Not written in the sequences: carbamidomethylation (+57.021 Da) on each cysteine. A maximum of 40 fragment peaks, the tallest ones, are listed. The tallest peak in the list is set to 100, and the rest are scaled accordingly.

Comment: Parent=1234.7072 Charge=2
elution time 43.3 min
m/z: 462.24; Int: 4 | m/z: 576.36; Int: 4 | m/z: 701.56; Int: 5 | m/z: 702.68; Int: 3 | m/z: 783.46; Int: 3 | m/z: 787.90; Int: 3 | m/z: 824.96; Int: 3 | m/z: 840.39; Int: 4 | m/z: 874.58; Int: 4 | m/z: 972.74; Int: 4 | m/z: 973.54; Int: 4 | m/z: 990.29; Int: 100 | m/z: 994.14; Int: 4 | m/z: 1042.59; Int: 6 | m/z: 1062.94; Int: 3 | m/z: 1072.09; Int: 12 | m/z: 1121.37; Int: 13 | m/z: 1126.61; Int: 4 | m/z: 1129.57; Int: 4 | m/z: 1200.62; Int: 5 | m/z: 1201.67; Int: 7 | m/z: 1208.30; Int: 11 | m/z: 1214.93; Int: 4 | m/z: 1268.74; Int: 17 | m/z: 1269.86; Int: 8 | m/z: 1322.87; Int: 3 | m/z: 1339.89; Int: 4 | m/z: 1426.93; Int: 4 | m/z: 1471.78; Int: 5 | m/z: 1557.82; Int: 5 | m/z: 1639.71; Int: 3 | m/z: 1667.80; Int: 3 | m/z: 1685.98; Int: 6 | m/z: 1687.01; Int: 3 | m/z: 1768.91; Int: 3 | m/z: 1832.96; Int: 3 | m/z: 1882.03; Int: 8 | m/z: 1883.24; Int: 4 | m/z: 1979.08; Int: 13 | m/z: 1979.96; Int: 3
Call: VQVYPPVGAMSAPTQLQLSLLKK (99%)
Modified residues: none; Monoisotopic mass: 2467.3873 Da; Precursor mass error: +5.1 ppm; Precursor neutral mass: 2467.400 Da
Peak annotations:
701.56 → y6+
1268.74 → y11+
1339.89 → y12+
1426.93 → y13+
1557.82 → y14+
1685.98 → y16+
1882.03 → y18+
1979.08 → y19+
990.29 → y19++
1072.09 → y20++
1121.37 → y21++
783.46 → b7+
840.39 → b8+
1042.59 → b10+
1129.57 → b11+
1200.62 → b12+
1639.71 → b16+
1322.87 → y12-NH3+
462.24 → a4+
702.68 → y6+ 13C
1269.86 → y11+ 13C
1687.01 → y16+ 13C
1979.96 → y19+ 13C

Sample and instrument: Sampled organism(s): Rattus norvegicus. Proteolysis: trypsin. The instrument used was LTQ Orbitrap Velos. MS2 resolution: low (0.5 m/z tolerance).